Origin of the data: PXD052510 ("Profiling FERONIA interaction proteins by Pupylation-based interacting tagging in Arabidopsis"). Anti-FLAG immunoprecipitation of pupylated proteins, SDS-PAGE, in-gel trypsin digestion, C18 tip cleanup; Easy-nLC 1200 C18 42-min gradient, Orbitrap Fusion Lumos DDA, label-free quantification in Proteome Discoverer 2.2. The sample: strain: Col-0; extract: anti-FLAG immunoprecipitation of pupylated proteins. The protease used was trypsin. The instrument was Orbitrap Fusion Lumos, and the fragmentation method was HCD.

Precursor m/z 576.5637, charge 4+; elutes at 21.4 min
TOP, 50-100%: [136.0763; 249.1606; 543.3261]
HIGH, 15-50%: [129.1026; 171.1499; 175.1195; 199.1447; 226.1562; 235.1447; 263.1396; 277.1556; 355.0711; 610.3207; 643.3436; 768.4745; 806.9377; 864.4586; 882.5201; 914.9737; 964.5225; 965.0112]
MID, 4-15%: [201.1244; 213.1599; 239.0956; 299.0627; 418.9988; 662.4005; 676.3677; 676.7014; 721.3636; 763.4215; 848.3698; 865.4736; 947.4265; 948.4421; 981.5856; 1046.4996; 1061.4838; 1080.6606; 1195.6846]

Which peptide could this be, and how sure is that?
IYVVTDSSDKDVVNPKPGTLR (0.99)

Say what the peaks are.
543.33 → y5
136.08 → Y immonium
249.16 → a2
768.47 → y7
914.97 → y17^2
277.16 → b2
171.15 → internal-VV-CO
235.14 → internal-YV-CO
226.16 → internal-PK
610.32 → y17^3
643.34 → y18^3
263.14 → internal-YV
964.52 → y18^2
806.94 → y15^2
882.52 → y8
199.14 → internal-VV
864.46 → y16^2
175.12 → y1
981.59 → y9
676.70 → y19^3 iso1
662.40 → y12^2
763.42 → y14^2
1195.68 → y11
201.12 → internal-VT
1080.66 → y10
676.37 → y19^3

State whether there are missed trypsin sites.
The peptide has 1, after K10.

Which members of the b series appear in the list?
b2.

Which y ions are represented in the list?
y1, y5, y7, y8, y9, y10, y11, y12, y14, y15, y16, y17, y18 and y19.